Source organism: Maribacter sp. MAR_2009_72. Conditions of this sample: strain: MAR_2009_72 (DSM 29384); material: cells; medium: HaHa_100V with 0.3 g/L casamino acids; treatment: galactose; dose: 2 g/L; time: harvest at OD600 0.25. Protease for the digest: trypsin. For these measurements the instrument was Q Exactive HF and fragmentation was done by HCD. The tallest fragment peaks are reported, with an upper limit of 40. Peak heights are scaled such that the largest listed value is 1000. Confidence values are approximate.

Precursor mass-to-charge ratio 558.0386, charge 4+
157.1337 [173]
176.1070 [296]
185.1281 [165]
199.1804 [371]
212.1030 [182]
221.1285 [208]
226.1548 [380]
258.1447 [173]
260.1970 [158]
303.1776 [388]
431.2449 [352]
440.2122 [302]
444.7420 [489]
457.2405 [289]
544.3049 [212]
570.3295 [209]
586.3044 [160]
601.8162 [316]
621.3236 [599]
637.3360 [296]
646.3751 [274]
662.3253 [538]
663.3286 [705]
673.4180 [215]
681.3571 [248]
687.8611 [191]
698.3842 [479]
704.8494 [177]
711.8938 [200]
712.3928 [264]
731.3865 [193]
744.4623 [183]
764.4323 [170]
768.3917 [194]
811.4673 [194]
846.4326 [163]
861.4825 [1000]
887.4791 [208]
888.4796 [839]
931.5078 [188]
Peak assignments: [(646.3751, "y5"), (544.3049, "y9^2"), (601.8162, "y10^2 +D"), (637.3360, "y11^2 +A"), (687.8611, "y12^2 +T"), (663.3286, "y17^3"), (621.3236, "b5"), (768.3917, "b6 +F"), (258.1447, "y2-H2O")]
ID: KLYTDFSTADAQEIKEIEK (confidence 90%)
Modified residues: none | Chemical formula: C99H157N23O35 | Intensity explained: 24% | Measured neutral mass: 2228.125 Da | Order not fixed by the main ion series: K1-L2, Y3-D5, A11-I14, K15-K19